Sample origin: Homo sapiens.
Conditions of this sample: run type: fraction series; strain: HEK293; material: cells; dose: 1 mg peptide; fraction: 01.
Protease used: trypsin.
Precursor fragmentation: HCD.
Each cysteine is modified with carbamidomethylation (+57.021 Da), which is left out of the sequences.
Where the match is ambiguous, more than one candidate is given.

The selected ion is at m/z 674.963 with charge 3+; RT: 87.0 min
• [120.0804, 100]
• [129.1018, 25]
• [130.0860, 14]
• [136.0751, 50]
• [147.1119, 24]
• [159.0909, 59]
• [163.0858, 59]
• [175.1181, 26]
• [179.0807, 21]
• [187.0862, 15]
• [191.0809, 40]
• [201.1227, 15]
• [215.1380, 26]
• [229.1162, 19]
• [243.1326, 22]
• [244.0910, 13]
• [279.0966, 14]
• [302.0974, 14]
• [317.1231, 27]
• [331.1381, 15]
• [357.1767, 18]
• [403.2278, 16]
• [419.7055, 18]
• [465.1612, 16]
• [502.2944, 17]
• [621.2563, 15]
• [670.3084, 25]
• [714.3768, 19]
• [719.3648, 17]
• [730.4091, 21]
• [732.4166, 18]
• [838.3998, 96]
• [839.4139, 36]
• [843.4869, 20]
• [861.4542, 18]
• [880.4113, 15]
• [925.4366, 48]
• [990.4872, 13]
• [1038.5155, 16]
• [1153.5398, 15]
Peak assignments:
Imm-F 120.08
y1-H2O 129.10
y1-NH3 130.09
Imm-Y 136.08
y1 147.11
Imm-W 159.09
a1 163.09
b1 191.08
y2-NH3 201.12
int(DL) 229.12
int(YD) 279.10
int(DAD) 302.10
b3-H2O 317.12
int(SGW) 331.14
y8++ 419.71
int(YDAD) 465.16
int(PAGHEE) 621.26
y6 670.31
y8 838.40
y9 925.44
y10 1038.52
y11 1153.54
First choice: (carb)-FSGWYDADLSPAGHEEAK, 90%
PTMs: carbamylation on the N-terminus; Elemental formula: C90H123N23O31; Calculated monoisotopic mass: 2021.8755 Da; Intensity explained: 67%; Bonds covered: 7 of 17; Neutral mass: 2021.867 Da; Stretches of unproven order: S2-A7, P11-A12, G13-A17